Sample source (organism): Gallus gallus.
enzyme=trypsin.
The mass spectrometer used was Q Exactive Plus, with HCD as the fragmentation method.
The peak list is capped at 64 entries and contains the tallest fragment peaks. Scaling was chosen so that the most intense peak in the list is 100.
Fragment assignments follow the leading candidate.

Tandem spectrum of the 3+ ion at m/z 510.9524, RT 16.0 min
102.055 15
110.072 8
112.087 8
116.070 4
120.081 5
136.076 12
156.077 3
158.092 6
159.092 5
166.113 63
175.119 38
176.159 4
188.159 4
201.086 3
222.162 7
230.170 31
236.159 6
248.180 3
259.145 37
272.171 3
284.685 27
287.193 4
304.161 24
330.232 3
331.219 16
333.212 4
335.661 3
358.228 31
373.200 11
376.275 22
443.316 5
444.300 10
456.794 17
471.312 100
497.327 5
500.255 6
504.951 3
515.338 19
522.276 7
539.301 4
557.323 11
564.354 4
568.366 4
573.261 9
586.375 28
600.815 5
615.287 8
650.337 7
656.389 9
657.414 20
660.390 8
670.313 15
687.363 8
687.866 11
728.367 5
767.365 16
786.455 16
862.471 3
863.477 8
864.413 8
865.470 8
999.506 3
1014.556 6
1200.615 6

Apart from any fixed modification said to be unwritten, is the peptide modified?
Yes, the peptide bears a TMT 6/10/11-plex tag on the N-terminus.

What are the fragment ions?
y1 +R: 175.119
y2(2+) +R: 166.113
y4(2+) +AD: 259.145
y6(2+) +LD: 373.200
y11(2+): 600.815
b1 +(+229.16)-T: 331.219
b2 +L: 444.300
b3 +A: 515.338
b4 +A: 586.375
b5 +A: 657.414
b6 +E: 786.455
b8 +LD: 1014.556
y1-17: 158.092
y4-17: 500.255
y5-17: 615.287
y6-17: 728.367
b3-18: 497.327
b4-18: 568.366
precursor-18(3+): 504.951
E immonium: 102.055
R-17 immonium: 112.087
cleaved tag: 230.170

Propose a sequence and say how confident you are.
(+229.16)-TLAAAELDADRR - very strong, 99%

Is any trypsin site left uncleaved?
n = 1; after R11.